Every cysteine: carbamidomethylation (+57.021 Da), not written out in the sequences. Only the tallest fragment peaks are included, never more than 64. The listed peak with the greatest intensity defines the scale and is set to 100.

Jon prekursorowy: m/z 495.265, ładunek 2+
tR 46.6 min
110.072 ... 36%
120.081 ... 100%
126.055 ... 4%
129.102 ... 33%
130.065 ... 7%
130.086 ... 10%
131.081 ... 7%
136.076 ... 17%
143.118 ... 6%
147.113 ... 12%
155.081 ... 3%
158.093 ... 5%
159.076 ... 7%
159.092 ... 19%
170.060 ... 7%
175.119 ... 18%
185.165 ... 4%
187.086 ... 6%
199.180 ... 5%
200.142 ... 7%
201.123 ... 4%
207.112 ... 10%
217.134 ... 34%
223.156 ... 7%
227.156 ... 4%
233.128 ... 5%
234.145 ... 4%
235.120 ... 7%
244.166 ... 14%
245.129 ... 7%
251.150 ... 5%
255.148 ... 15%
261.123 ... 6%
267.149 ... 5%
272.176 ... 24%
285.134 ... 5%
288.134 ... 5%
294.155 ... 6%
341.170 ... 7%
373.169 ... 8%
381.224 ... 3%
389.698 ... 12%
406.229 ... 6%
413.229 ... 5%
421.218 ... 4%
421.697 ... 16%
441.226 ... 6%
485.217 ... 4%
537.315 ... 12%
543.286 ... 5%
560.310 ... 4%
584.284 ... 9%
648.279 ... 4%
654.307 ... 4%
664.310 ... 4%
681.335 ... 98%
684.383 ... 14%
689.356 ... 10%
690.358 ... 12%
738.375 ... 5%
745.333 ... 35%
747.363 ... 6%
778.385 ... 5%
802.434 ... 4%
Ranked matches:
- WIFHTASK, very strong, 99%
Mods: none
Formula: C48H68N12O11
Theoretical neutral mass: 988.5131 Da
Intensity explained: 34%
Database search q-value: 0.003
Peak annotations:
110.072 ... 36% Imm-H
120.081 ... 100% Imm-F
126.055 ... 4% n/a
129.102 ... 33% y1-H2O
130.065 ... 7% n/a
130.086 ... 10% y1-NH3
131.081 ... 7% n/a
136.076 ... 17% n/a
143.118 ... 6% n/a
147.113 ... 12% y1
155.081 ... 3% n/a
158.093 ... 5% n/a
159.076 ... 7% n/a
159.092 ... 19% Imm-W
170.060 ... 7% n/a
175.119 ... 18% n/a
185.165 ... 4% n/a
187.086 ... 6% n/a
199.180 ... 5% n/a
200.142 ... 7% n/a
201.123 ... 4% n/a
207.112 ... 10% n/a
217.134 ... 34% n/a
223.156 ... 7% n/a
227.156 ... 4% n/a
233.128 ... 5% n/a
234.145 ... 4% y2
235.120 ... 7% n/a
244.166 ... 14% n/a
245.129 ... 7% n/a
251.150 ... 5% n/a
255.148 ... 15% n/a
261.123 ... 6% n/a
267.149 ... 5% n/a
272.176 ... 24% a2
285.134 ... 5% n/a
288.134 ... 5% n/a
294.155 ... 6% n/a
341.170 ... 7% n/a
373.169 ... 8% n/a
381.224 ... 3% n/a
389.698 ... 12% n/a
406.229 ... 6% y4
413.229 ... 5% n/a
421.218 ... 4% n/a
421.697 ... 16% n/a
441.226 ... 6% n/a
485.217 ... 4% n/a
537.315 ... 12% n/a
543.286 ... 5% y5
560.310 ... 4% n/a
584.284 ... 9% n/a
648.279 ... 4% n/a
654.307 ... 4% n/a
664.310 ... 4% n/a
681.335 ... 98% n/a
684.383 ... 14% n/a
689.356 ... 10% n/a
690.358 ... 12% y6
738.375 ... 5% b6-H2O
745.333 ... 35% n/a
747.363 ... 6% n/a
778.385 ... 5% n/a
802.434 ... 4% n/a

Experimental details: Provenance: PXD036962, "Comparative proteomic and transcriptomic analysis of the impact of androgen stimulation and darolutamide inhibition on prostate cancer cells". The sample under study is from Homo sapiens. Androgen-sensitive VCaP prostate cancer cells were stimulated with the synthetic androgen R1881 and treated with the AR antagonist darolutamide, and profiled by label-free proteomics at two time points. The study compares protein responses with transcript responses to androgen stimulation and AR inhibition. Sample conditions: strain: VCaP; material: prostate cancer cell line. Cleavage enzyme: trypsin. Precursors were fragmented using HCD; instrument: Q Exactive Plus.